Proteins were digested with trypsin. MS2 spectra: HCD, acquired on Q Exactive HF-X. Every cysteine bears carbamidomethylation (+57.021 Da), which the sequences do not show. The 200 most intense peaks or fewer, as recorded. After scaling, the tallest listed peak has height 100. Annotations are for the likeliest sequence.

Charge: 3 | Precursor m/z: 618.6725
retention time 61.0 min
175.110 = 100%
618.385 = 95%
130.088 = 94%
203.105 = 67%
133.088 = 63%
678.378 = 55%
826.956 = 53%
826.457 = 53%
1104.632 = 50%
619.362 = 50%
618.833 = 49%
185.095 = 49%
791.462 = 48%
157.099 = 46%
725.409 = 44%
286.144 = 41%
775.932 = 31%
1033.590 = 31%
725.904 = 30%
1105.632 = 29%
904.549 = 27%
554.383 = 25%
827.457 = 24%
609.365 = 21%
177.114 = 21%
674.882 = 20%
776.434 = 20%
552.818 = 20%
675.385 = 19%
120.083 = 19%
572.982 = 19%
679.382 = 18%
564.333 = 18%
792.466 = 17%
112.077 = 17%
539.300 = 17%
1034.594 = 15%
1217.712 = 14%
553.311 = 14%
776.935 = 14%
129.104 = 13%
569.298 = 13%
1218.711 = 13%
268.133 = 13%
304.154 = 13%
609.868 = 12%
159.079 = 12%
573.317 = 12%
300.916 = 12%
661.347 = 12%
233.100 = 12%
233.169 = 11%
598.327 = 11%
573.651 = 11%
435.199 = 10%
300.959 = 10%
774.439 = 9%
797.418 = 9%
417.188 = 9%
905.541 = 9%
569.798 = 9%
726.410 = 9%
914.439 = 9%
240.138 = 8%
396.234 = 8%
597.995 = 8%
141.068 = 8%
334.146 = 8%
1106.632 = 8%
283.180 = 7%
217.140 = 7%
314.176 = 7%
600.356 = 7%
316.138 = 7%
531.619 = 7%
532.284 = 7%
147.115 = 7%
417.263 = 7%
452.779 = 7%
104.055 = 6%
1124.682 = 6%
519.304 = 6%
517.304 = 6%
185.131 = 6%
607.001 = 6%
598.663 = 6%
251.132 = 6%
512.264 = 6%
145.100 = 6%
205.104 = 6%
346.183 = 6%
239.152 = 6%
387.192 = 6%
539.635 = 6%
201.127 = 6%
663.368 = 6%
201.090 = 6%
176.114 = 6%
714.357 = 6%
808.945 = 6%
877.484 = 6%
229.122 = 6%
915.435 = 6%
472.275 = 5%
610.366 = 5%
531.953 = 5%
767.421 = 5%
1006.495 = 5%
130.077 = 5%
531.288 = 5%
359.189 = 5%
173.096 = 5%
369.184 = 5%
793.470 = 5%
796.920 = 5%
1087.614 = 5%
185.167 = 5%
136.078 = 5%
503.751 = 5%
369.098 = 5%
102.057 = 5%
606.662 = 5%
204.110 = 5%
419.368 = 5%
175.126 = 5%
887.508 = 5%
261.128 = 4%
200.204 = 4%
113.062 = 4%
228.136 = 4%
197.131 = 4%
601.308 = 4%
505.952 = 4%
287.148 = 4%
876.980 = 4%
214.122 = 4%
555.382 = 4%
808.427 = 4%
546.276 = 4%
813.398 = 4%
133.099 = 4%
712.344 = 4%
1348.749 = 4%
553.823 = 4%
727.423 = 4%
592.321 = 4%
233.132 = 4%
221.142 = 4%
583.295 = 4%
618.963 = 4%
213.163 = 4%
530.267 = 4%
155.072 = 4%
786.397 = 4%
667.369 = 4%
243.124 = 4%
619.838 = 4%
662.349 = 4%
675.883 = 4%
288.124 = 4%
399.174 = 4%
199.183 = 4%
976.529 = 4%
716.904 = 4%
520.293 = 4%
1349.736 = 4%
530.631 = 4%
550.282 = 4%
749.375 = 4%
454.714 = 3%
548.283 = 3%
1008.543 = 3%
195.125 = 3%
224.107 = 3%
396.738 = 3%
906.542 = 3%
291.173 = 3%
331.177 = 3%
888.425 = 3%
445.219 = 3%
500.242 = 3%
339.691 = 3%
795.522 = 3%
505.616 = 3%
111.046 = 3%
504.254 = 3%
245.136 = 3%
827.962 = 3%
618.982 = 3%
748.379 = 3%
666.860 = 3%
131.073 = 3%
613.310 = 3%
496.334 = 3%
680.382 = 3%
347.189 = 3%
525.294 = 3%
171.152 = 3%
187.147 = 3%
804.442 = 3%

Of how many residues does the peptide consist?
Length: 16 residues.

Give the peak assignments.
- a2, 175.11
- y1-NH3, 130.09
- b2, 203.11
- y5, 678.38
- y14++ isotope, 826.96
- y14++, 826.46
- y9, 1104.63
- b2-H2O, 185.10
- y6, 791.46
- y12++, 725.41
- b3-H2O, 286.14
- y13++, 775.93
- y8, 1033.59
- y12++ isotope, 725.90
- y9 isotope, 1105.63
- y7, 904.55
- y14++ 2nd isotope, 827.46
- y10++, 609.37
- y11++, 674.88
- y13++ isotope, 776.43
- y9++, 552.82
- y11++ isotope, 675.39
- immonium F, 120.08
- y5 isotope, 679.38
- y4, 564.33
- y6 isotope, 792.47
- y8 isotope, 1034.59
- y10, 1217.71
- y13++ 2nd isotope, 776.94
- y1-H2O, 129.10
- y10 isotope, 1218.71
- b3, 304.15
- y10++ isotope, 609.87
- y5-NH3, 661.35
- TM internal, 233.10
- TTTM internal, 435.20
- y6-NH3, 774.44
- y12++ 2nd isotope, 726.41
- y6++, 396.23
- TTM internal, 334.15
- y9 2nd isotope, 1106.63
- MI-CO internal, 217.14
- IAE internal, 314.18
- y10-H2O++, 600.36
- TTM-H2O internal, 316.14
- y1, 147.12
- y3, 417.26
- y7++, 452.78
- immonium M, 104.06
- y8++, 517.30
- IA internal, 185.13
- TM-CO internal, 205.10
- TMI internal, 346.18
- b4-H2O, 387.19
- AE internal, 201.09
- a2 isotope, 176.11
- y15++ isotope, 877.48
- y10++ 2nd isotope, 610.37
- y13-NH3++, 767.42
- AE-CO internal, 173.10
- y6 2nd isotope, 793.47
- y9-NH3, 1087.61
- immonium E, 102.06
- b2 isotope, 204.11
- LN internal, 228.14
- b3-H2O isotope, 287.15
- y15++, 876.98
- y11, 1348.75
- y5-NH3 isotope, 662.35
- y11++ 2nd isotope, 675.88
- y12-NH3++, 716.90
- y6++ isotope, 396.74
- y5-NH3++, 331.18
- MIAE internal, 445.22
- y5++, 339.69
- MI internal, 245.14
- y14++ 3rd isotope, 827.96
- y5 2nd isotope, 680.38
- TMI internal isotope, 347.19

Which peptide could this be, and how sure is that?
TTTTTMIAEILNFNRK
Probability: 0.99

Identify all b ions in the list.
b2 and b3.